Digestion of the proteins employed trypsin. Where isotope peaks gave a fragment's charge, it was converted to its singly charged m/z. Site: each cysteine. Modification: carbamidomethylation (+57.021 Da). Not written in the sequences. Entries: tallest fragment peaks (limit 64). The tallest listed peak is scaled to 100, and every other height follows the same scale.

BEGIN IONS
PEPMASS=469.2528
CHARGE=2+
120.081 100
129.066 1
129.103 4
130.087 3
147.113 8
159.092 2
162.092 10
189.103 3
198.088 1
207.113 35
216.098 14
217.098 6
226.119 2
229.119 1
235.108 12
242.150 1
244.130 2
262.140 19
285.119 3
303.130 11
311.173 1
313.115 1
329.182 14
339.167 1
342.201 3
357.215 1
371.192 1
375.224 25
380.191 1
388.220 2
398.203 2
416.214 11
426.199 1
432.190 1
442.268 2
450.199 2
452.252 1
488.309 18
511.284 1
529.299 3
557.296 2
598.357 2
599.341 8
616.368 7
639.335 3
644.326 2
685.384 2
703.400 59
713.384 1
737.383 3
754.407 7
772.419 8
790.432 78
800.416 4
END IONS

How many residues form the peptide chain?
It has 8 residues.

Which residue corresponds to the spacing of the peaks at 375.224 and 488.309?
Spacing 113.085 -> leucine or isoleucine (L/I), residue mass 113.084.

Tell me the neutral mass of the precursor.
It comes to 936.491 Da, via (m/z − 1.00728) × 2.

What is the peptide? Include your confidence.
FSSQILDK (secure)

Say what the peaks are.
| m/z | ion |
|---|---|
| 147.113 | y1 |
| 262.140 | y2 |
| 375.224 | y3 |
| 488.309 | y4 |
| 616.368 | y5 |
| 703.400 | y6 |
| 790.432 | y7 |
| 235.108 | b2 |
| 450.199 | b4 |
| 129.103 | y1-H2O |
| 130.087 | y1-NH3 |
| 244.130 | y2-H2O |
| 357.215 | y3-H2O |
| 598.357 | y5-H2O |
| 599.341 | y5-NH3 |
| 685.384 | y6-H2O |
| 772.419 | y7-H2O |
| 217.098 | b2-H2O |
| 432.190 | b4-H2O |
| 207.113 | a2 |
| 198.088 | internal SQ-H2O |
| 216.098 | internal SQ |
| 229.119 | internal LD |
| 242.150 | internal QI |
| 285.119 | internal SSQ-H2O |
| 303.130 | internal SSQ |
| 311.173 | internal SQI-H2O |
| 329.182 | internal SQI |
| 342.201 | internal ILD |
| 416.214 | internal SSQI |
| 442.268 | internal SQIL |
| 120.081 | immonium F |

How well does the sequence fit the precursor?
The calculated m/z equals 469.2531; accordingly, the error equals -0.6 ppm.

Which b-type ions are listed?
b2 and b4.

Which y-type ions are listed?
y1, y2, y3, y4, y5, y6 and y7.

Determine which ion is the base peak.
m/z 120.081 is labelled immonium F, which refers to the immonium ion of phenylalanine.